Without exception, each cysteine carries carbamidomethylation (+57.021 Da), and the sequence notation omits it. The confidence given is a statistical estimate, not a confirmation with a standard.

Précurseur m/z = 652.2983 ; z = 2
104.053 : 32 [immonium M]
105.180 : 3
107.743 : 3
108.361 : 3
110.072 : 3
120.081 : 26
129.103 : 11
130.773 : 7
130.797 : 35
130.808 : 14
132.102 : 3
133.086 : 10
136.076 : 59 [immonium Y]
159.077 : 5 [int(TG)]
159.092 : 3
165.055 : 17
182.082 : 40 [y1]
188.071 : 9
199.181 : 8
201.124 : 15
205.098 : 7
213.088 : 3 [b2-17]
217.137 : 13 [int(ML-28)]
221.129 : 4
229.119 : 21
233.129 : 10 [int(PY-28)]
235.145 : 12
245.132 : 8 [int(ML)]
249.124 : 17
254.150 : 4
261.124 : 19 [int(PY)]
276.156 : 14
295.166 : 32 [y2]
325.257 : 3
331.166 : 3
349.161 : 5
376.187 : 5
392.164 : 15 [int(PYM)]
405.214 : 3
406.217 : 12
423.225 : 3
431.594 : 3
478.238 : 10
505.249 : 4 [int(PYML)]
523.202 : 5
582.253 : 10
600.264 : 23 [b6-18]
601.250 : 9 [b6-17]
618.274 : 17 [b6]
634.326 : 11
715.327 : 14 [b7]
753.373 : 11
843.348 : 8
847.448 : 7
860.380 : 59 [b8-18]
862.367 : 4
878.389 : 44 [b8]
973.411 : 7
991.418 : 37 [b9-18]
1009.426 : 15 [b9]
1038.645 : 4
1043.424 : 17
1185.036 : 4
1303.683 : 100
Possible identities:
#1 QTETGTPYMLY (confidence 0.99)
Modifications: none
Calculated monoisotopic mass: 1302.5802 Da
Share of listed intensity explained: 49%
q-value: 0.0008
Taxon: Homo sapiens
Stretches of unproven order: Q1-T6

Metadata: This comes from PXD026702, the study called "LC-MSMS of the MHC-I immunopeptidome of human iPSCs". The biological source of the sample is Homo sapiens. No protease was added before measurement. The measurements were made on Q Exactive HF.